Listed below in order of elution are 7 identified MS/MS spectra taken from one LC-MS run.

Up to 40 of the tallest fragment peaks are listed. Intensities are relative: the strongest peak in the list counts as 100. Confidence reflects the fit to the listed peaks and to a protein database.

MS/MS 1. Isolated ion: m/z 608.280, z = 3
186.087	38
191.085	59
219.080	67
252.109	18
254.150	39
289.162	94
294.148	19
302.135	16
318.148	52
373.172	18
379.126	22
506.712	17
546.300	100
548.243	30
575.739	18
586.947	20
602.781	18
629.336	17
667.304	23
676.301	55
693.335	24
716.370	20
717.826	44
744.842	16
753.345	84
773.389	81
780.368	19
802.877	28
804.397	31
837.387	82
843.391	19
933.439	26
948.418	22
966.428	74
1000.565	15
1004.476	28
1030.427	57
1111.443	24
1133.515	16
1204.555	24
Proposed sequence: M(+15.99)AVATEAEAEKQSGDNR
Certainty: confident, 99%
Formula: C71H119N23O31S; Backbone bonds with an ion: 12 of 16; Protein match: CRISPR-associated protein, TM1801 family (CT1132, Q8KDC2); Position in protein: 164-180; Measured neutral mass: 1821.818 Da
Annotation:
y(2) +NR: 289.162
y(5) +SGD: 548.243
y(6) +Q: 676.301
y(7) +K: 804.397
y(8) +E: 933.439
y(9) +A: 1004.476
y(10) +E: 1133.515
y(11) +A: 1204.555
y(11)++: 602.781
y(12)++ +E: 667.304
y(13)++ +T: 717.826
y(14)++ +A: 753.345
y(15)++ +V: 802.877
b(2) +M(+15.99)A: 219.080
b(3) +V: 318.148
b(3)-CH4SO: 254.150
a(2): 191.085
p-CH4SO+++: 586.947
internal-ATE: 302.135
internal-ATEA: 373.172

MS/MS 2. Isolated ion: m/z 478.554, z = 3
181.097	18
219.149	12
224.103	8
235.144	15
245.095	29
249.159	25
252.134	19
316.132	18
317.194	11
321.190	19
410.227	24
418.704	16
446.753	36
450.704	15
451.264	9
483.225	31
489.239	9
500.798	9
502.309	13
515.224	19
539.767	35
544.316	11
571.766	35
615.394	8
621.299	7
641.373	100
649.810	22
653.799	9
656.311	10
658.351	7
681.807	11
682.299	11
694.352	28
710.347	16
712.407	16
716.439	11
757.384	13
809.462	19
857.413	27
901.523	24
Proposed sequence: AGYIEYSGM(+15.99)RDR
Certainty: probable, 90%
Formula: C60H92N18O21S; Backbone bonds with an ion: 4 of 11; Protein match: ExbB/TolQ family protein (CT0633, Q8KEQ3); Position in protein: 86-97; Measured neutral mass: 1432.640 Da
Annotation:
y(7)++: 450.704
y(8)++ +E: 515.224
y(9)++ +I: 571.766
y(11)++ +GY: 681.807
y(7)-CH4SO++: 418.704
y(8)-CH4SO++: 483.225
y(9)-CH4SO++: 539.767
y(11)-CH4SO++: 649.810
Looks chimeric with: M(+15.99)PAPALGQR, charge 2, m/z 478.75; its peaks: b(2) 245.095, b(3) 316.132, y(6) 641.373, y(7) 712.407, y(8) 809.462

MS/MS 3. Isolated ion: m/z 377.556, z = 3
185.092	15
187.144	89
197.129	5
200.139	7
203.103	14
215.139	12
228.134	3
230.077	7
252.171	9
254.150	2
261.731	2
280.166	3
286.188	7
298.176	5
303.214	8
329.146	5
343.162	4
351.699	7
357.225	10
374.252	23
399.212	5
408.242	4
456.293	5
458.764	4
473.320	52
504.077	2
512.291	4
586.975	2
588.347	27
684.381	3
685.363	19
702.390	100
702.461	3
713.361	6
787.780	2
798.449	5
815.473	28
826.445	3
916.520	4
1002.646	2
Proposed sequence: ITTINDVAKR
Certainty: confident, 99%
Formula: C48H87N15O16; Backbone bonds with an ion: 7 of 9; Protein match: Magnesium-chelatase 38 kDa subunit (bchI, Q93SW1); Position in protein: 251-260; Measured neutral mass: 1129.646 Da
Annotation:
y(2) +KR: 303.214
y(3) +A: 374.252
y(4) +V: 473.320
y(5) +D: 588.347
y(6) +N: 702.390
y(6)++: 351.699
y(7) +I: 815.473
y(7)++: 408.242
y(8) +T: 916.520
y(8)++: 458.764
b(2) +IT: 215.139
y(2)-NH3: 286.188
y(3)-NH3: 357.225
y(4)-NH3: 456.293
y(6)-H2O: 684.381
y(6)-NH3: 685.363
y(7)-NH3: 798.449
b(2)-H2O: 197.129
b(3)-H2O: 298.176
a(2): 187.144
internal-TT-H2O: 185.092
internal-AK: 200.139
internal-TT: 203.103
internal-IN: 228.134
internal-ND: 230.077
internal-NDV: 329.146
internal-IND: 343.162

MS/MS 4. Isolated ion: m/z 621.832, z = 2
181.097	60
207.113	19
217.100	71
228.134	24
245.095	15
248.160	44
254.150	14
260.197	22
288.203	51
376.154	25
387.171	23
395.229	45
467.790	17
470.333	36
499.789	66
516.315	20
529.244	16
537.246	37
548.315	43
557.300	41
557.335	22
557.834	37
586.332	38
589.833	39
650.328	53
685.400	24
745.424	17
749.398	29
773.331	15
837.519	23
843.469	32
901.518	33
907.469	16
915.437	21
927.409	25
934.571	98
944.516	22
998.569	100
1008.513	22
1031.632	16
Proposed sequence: M(+15.99)PPGVQM(+15.99)PLIK
Certainty: confident, 99%
Formula: C55H95N13O15S2; Backbone bonds with an ion: 6 of 10; Protein match: AcrB/AcrD/AcrF family protein (CT2047, Q8KAV4); Position in protein: 124-134; Measured neutral mass: 1241.649 Da
Annotation:
y(2) +IK: 260.197
y(4) +PL: 470.333
y(6) +QM(+15.99): 745.424
y(8) +GV: 901.518
y(9) +P: 998.569
y(9)++: 499.789
y(10)++ +P: 548.315
b(2) +M(+15.99)P: 245.095
b(7): 773.331
y(8)-CH4SO: 837.519
y(9)-CH4SO: 934.571
y(9)-CH4SO++: 467.790
y(10)-CH4SO++: 516.315
b(2)-CH4SO: 181.097
a(2): 217.100
p-CH4SO++: 589.833
internal-PGV: 254.150
internal-PGVQM(+15.99): 529.244

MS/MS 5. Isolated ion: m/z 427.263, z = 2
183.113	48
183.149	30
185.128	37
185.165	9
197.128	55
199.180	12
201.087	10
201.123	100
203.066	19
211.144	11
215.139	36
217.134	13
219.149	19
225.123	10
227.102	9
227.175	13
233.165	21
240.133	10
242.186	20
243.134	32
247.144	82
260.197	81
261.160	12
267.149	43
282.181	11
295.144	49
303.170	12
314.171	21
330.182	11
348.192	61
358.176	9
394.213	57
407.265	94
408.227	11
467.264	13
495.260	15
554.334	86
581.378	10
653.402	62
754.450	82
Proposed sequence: VTVFFLK
Certainty: confident, 99%
Formula: C44H68N8O9; Backbone bonds with an ion: 5 of 6; Protein match: DUF4199 domain-containing protein (CT1849, Q8KBD9); Position in protein: 159-165; Measured neutral mass: 852.511 Da
Annotation:
y(2) +LK: 260.197
y(3) +F: 407.265
y(4) +F: 554.334
y(5) +V: 653.402
y(6) +T: 754.450
b(2) +VT: 201.123
y(2)-H2O: 242.186
b(2)-H2O: 183.113
b(3)-H2O: 282.181
internal-VF-CO: 219.149
internal-FL-CO: 233.165
internal-VF: 247.144
internal-FL: 261.160
internal-FF-CO: 267.149
internal-FF: 295.144
internal-TVF-H2O: 330.182
internal-TVF: 348.192
internal-VFF: 394.213
internal-FFL: 408.227
internal-TVFF: 495.260

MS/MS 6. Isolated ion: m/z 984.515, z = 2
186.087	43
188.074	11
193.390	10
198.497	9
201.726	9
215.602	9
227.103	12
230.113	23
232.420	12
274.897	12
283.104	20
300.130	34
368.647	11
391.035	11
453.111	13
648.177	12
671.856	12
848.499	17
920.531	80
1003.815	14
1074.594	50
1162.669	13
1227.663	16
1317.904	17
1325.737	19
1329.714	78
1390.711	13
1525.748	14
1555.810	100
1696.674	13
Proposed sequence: GQNLPEPGTPESFNVLIR
Certainty: probable, 90%
Formula: C87H138N24O28; Backbone bonds with an ion: 6 of 17; Protein match: DNA-directed RNA polymerase subunit beta (rpoB, Q8KG15); Position in protein: 1270-1287; Measured neutral mass: 1967.015 Da
Annotation:
y(7): 848.499
y(9) +PE: 1074.594
y(12) +PGT: 1329.714
y(14) +PE: 1555.810
b(2) +GQ: 186.087
b(3) +N: 300.130
b(3)-NH3: 283.104
internal-PE: 227.103

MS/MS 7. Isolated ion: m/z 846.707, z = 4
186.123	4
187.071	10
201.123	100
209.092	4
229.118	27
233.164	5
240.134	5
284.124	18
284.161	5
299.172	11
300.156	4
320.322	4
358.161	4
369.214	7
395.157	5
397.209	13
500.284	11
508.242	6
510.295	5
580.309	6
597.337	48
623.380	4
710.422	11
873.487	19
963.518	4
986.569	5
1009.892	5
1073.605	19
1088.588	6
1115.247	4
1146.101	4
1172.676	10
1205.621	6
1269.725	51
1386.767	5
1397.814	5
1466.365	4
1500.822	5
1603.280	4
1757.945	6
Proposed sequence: DIEPGEILLIDHLAVDNEKPVSLYLPPVER
Certainty: probable, 90%
Formula: C154H247N37O48; Backbone bonds with an ion: 14 of 29; Protein match: Amidophosphoribosyltransferase (purF, Q8KFL3); Position in protein: 222-251; Measured neutral mass: 3382.799 Da
Annotation:
y(4): 500.284
y(5) +P: 597.337
y(5)++: 299.172
y(6) +L: 710.422
y(7) +Y: 873.487
y(8) +L: 986.569
y(9) +S: 1073.605
y(10) +V: 1172.676
y(11) +P: 1269.725
y(12) +K: 1397.814
y(17)++: 963.518
y(19)++ +HL: 1088.588
y(20)++ +D: 1146.101
b(2) +DI: 229.118
b(3) +E: 358.161
y(5)-NH3: 580.309
a(2): 201.123
internal-GE: 187.071
internal-EPG: 284.124
internal-PVS: 284.161
internal-GEI: 300.156
internal-IEPG: 397.209
internal-PGEIL: 510.295
internal-PGEILL: 623.380

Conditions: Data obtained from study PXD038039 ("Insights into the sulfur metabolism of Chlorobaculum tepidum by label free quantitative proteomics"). The sample was taken from Chlorobaculum tepidum TLS. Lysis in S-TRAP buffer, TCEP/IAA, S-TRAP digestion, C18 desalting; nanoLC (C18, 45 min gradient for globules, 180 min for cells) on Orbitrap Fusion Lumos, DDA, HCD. Digest: trypsin. Fragmentation: HCD.